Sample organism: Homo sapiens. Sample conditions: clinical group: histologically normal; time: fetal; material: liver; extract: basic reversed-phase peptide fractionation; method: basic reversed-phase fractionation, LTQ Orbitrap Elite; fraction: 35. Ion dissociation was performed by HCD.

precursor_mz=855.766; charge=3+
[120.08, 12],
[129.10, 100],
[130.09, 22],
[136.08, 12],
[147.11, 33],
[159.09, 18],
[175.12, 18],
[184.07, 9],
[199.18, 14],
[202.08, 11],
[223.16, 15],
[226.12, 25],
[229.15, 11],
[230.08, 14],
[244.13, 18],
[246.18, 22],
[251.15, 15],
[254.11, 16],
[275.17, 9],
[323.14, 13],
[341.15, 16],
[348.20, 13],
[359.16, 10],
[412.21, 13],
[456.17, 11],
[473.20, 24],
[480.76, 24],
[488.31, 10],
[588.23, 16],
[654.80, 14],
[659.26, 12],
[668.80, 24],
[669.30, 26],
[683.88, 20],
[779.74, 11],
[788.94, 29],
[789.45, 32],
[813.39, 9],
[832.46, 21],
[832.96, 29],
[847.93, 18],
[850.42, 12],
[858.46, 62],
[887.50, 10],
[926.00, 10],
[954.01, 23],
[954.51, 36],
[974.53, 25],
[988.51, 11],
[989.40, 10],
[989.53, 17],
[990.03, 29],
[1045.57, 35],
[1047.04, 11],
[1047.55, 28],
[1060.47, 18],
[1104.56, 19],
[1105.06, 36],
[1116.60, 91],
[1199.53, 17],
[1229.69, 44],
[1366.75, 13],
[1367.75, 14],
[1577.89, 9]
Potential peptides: {"NDKDDAGWSPLHIAASAGRDEIVK": 0.99}
Formula: C110H173N33O38
Intensity explained: 73%
Cleavages seen: 16 of 23
Organism: Homo sapiens
Neutral mass: 2564.276 Da
Stretches of unproven order: N1-D2, G7-W8, P10-L11, A17-D20, E21-I22
Peak labels:
y1-H2O	129.10
y1-NH3	130.09
y1	147.11
immonium W	159.09
a2	202.08
int LH-CO	223.16
y2-NH3	229.15
b2	230.08
int DK	244.13
y2	246.18
int LH	251.15
b3-NH3	341.15
int PLH	348.20
int DKD	359.16
b4-NH3	456.17
b4	473.20
y4	488.31
b5	588.23
b6	659.26
b12²⁺	668.80
b12²⁺ isotope	669.30
y13²⁺	683.88
y15²⁺	788.94
y15²⁺ isotope	789.45
y16²⁺	832.46
y16²⁺ isotope	832.96
y8	887.50
y18²⁺	954.01
y18²⁺ isotope	954.51
y9	974.53
b9	989.40
y19²⁺	989.53
y19²⁺ isotope	990.03
y10	1045.57
y20²⁺	1047.04
y21²⁺	1104.56
y21²⁺ isotope	1105.06
y11	1116.60
b11	1199.53
y12	1229.69
y13	1366.75
y13 isotope	1367.75